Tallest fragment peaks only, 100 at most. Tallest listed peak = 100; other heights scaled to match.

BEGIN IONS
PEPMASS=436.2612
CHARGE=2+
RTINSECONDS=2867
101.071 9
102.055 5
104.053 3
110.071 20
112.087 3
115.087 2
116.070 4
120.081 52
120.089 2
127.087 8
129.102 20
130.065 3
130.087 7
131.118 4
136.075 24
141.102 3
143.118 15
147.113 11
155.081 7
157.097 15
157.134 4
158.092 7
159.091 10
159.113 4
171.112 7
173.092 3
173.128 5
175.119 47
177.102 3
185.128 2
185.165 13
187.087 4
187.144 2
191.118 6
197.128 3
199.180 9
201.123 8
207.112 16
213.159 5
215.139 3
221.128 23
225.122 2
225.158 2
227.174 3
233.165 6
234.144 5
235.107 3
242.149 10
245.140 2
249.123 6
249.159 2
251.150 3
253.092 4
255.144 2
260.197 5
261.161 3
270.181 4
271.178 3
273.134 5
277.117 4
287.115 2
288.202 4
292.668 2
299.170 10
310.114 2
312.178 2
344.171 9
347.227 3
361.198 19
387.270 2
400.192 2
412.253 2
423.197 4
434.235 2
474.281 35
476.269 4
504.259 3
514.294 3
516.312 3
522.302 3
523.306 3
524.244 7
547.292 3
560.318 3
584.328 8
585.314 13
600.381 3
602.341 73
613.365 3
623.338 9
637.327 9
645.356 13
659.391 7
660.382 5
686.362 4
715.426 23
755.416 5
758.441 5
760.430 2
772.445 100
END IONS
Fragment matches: y1 +R at 175.119 | y2 +W at 361.198 | y3 +I at 474.281 | y4 +Q at 602.341 | y5 +L at 715.426 | y6 +G at 772.445 | b2 +VG at 157.097 | b3 +L at 270.181 | y1-17 at 158.092 | y2-17 at 344.171 | y4-18 at 584.328 | y4-17 at 585.314 | y6-17 at 755.416 | a2 at 129.102 | int. GL-28 at 143.118 | int. GL at 171.112 | int. LQ at 242.149 | int. GLQ at 299.170 | int. GLQI at 412.253 | immonium Q at 101.071 | immonium R-17 at 112.087 | immonium W at 159.091
Candidates, best first:
- VGLQIWR, probability 75%
- VGIQIWR, probability 25%
Precursor neutral mass: 870.508 Da

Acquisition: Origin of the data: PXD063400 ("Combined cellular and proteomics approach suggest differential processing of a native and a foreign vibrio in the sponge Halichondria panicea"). Conditions of this sample: organism: Halichondria panicea; material: dissociated sponge cells. Cleavage enzyme: trypsin. Instrument used: Q Exactive Plus. Fragmentation used: HCD.